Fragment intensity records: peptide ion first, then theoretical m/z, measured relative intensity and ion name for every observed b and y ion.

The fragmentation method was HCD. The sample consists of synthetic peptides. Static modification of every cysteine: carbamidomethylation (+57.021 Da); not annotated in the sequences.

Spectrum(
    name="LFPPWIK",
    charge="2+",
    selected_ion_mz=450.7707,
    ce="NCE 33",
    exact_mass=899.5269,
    peaks={147.113: (10, "y1"), 260.197: (12, "y2"), 261.160: (9, "b2"), 320.694: (27, "y5(2+)"), 446.276: (9, "y3"), 543.329: (49, "y4"), 640.382: (100, "y5"), 787.450: (2, "y6")}
)

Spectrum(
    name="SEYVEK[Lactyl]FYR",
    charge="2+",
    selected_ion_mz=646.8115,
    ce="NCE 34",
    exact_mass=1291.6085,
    peaks={175.119: (39, "y1"), 217.082: (63, "b2"), 338.182: (12, "y2"), 380.145: (23, "b3"), 485.251: (15, "y3"), 685.367: (32, "y4"), 814.409: (100, "y5"), 913.478: (60, "y6"), 1076.541: (69, "y7")}
)

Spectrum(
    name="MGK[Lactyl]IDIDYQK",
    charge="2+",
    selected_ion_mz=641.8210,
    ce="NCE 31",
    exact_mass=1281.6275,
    peaks={147.113: (32, "y1"), 189.069: (7, "b2"), 275.171: (22, "y2"), 389.185: (100, "b3"), 438.235: (22, "y3"), 502.269: (6, "b4"), 547.790: (6, "y8(2+)"), 553.262: (24, "y4"), 617.296: (8, "b5"), 666.346: (18, "y5"), 781.373: (59, "y6"), 845.407: (1, "b7"), 894.457: (62, "y7"), 1094.573: (5, "y8"), 1151.594: (26, "y9")}
)

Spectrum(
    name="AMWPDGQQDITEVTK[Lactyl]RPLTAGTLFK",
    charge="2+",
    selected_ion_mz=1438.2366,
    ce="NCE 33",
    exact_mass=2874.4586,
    peaks={147.113: (26, "y1"), 203.085: (27, "b2"), 294.181: (100, "y2"), 389.164: (30, "b3"), 407.265: (33, "y3"), 508.313: (18, "y4"), 565.334: (48, "y5"), 636.372: (37, "y6"), 737.419: (20, "y7"), 947.556: (51, "y9"), 1103.657: (32, "y10"), 1244.158: (25, "y22(2+)"), 1303.773: (32, "y11"), 1404.821: (65, "y12"), 1503.889: (40, "y13"), 1632.932: (29, "y14"), 1733.980: (76, "y15"), 1847.064: (22, "y16")}
)

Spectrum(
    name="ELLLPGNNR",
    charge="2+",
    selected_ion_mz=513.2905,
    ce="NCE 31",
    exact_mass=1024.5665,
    peaks={175.119: (7, "y1"), 243.134: (40, "b2"), 279.143: (15, "y5(2+)"), 289.162: (1, "y2"), 335.685: (2, "y6(2+)"), 356.218: (20, "b3"), 403.205: (1, "y3"), 460.226: (5, "y4"), 469.302: (1, "b4"), 557.279: (100, "y5"), 670.363: (16, "y6"), 783.447: (18, "y7"), 896.531: (1, "y8")}
)

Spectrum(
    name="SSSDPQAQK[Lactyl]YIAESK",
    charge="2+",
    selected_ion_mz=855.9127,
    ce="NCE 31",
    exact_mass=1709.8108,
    peaks={147.113: (36, "y1"), 175.071: (33, "b2"), 234.145: (59, "y2"), 262.103: (3, "b3"), 363.187: (23, "y3"), 377.130: (36, "b4"), 434.225: (73, "y4"), 474.183: (6, "b5"), 519.777: (2, "y8(2+)"), 547.309: (32, "y5"), 555.295: (2, "y9(2+)"), 602.242: (14, "b6"), 667.851: (100, "y11(2+)"), 673.279: (13, "b7"), 710.372: (27, "y6"), 801.337: (9, "b8"), 910.488: (39, "y7"), 1001.453: (4, "b9"), 1038.547: (34, "y8"), 1109.584: (57, "y9"), 1164.517: (6, "b10"), 1277.601: (2, "b11"), 1334.695: (41, "y11"), 1477.681: (1, "b13"), 1564.713: (1, "b14")}
)

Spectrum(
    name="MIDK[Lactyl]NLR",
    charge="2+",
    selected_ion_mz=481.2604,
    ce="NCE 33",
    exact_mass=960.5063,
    peaks={175.119: (10, "y1"), 245.132: (4, "b2"), 288.203: (3, "y2"), 301.685: (1, "y4(2+)"), 359.198: (1, "y5(2+)"), 360.159: (1, "b3"), 402.246: (7, "y3"), 415.740: (1, "y6(2+)"), 602.362: (28, "y4"), 717.389: (100, "y5"), 830.473: (30, "y6")}
)

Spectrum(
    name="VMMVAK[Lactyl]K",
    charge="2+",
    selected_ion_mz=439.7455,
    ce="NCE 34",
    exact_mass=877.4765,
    peaks={147.113: (18, "y1"), 231.116: (69, "b2"), 324.691: (1, "y5(2+)"), 347.229: (85, "y2"), 362.157: (12, "b3"), 418.266: (86, "y3"), 517.334: (58, "y4"), 532.262: (7, "b5"), 648.375: (100, "y5"), 779.415: (29, "y6")}
)

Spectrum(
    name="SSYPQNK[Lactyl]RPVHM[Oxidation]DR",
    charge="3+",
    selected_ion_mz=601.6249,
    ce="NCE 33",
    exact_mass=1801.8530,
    peaks={175.071: (9, "b2"), 175.119: (20, "y1"), 620.814: (10, "y9(2+)"), 684.844: (15, "y10(2+)"), 733.370: (100, "y11(2+)"), 814.902: (14, "y12(2+)")}
)

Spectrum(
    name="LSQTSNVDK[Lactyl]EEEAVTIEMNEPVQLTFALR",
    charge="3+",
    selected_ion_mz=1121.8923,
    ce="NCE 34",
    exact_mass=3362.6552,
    peaks={175.119: (60, "y1"), 201.123: (28, "b2"), 288.203: (12, "y2"), 329.182: (32, "b3"), 607.356: (15, "y5"), 652.304: (24, "b11(2+)"), 730.373: (25, "b7"), 845.400: (24, "b8"), 848.499: (24, "y7"), 908.944: (12, "b16(2+)"), 1044.620: (100, "y9"), 1045.516: (14, "b9"), 1173.663: (22, "y10"), 1287.706: (35, "y11"), 1303.601: (21, "b11"), 1547.789: (22, "y13")}
)

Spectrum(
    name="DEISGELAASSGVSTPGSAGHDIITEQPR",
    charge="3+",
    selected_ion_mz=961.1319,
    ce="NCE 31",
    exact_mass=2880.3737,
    peaks={175.119: (15, "y1"), 245.077: (75, "b2"), 272.172: (12, "y2"), 358.161: (25, "b3"), 400.230: (26, "y3"), 445.193: (14, "b4"), 502.214: (7, "b5"), 529.273: (20, "y4"), 630.321: (39, "y5"), 631.257: (47, "b6"), 662.336: (4, "y12(2+)"), 690.847: (2, "y13(2+)"), 739.373: (100, "y14(2+)"), 743.405: (9, "y6"), 744.341: (12, "b7"), 789.897: (15, "y15(2+)"), 815.378: (29, "b8"), 833.413: (37, "y16(2+)"), 856.489: (5, "y7"), 882.947: (11, "y17(2+)"), 886.415: (13, "b9"), 911.458: (18, "y18(2+)"), 954.974: (16, "y19(2+)"), 971.516: (12, "y8"), 973.447: (7, "b10"), 998.490: (34, "y20(2+)"), 1034.009: (24, "y21(2+)"), 1060.479: (1, "b11"), 1069.527: (28, "y22(2+)"), 1108.575: (2, "y9"), 1117.501: (2, "b12"), 1126.069: (14, "y23(2+)"), 1165.596: (22, "y10"), 1190.591: (5, "y24(2+)"), 1219.101: (7, "y25(2+)"), 1236.633: (1, "y11"), 1241.583: (1, "b26(2+)"), 1262.617: (14, "y26(2+)"), 1323.665: (7, "y12"), 1380.687: (2, "y13"), 1404.649: (2, "b15"), 1477.739: (56, "y14"), 1578.787: (7, "y15"), 1665.819: (8, "y16")}
)

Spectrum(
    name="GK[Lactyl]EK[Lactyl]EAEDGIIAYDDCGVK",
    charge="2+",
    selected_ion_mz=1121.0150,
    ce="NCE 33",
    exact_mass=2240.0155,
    peaks={147.113: (22, "y1"), 258.145: (100, "b2"), 303.203: (26, "y3"), 387.187: (49, "b3"), 587.304: (34, "b4"), 716.346: (18, "b5"), 787.383: (26, "b6"), 1210.577: (19, "y11")}
)

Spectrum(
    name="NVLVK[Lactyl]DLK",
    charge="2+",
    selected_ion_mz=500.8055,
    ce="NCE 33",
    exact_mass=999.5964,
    peaks={147.113: (9, "y1"), 214.119: (29, "b2"), 260.197: (16, "y2"), 327.203: (9, "b3"), 375.224: (14, "y3"), 575.340: (31, "y4"), 674.408: (38, "y5"), 787.492: (100, "y6"), 886.561: (2, "y7")}
)

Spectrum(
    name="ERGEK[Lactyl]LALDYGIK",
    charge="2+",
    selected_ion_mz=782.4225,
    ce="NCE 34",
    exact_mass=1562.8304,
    peaks={147.113: (40, "y1"), 260.197: (13, "y2"), 317.218: (20, "y3"), 393.211: (4, "b6(2+)"), 428.730: (7, "b7(2+)"), 472.215: (7, "b4"), 480.282: (54, "y4"), 485.272: (4, "b8(2+)"), 542.785: (8, "b9(2+)"), 595.309: (10, "y5"), 672.331: (6, "b5"), 708.393: (6, "y6"), 717.901: (7, "y12(2+)"), 779.430: (9, "y7"), 785.415: (12, "b6"), 856.452: (21, "b7"), 892.514: (4, "y8"), 969.536: (12, "b8"), 1084.563: (100, "b9"), 1092.630: (4, "y9"), 1247.627: (10, "b10"), 1278.694: (6, "y11"), 1304.648: (62, "b11"), 1417.732: (17, "b12")}
)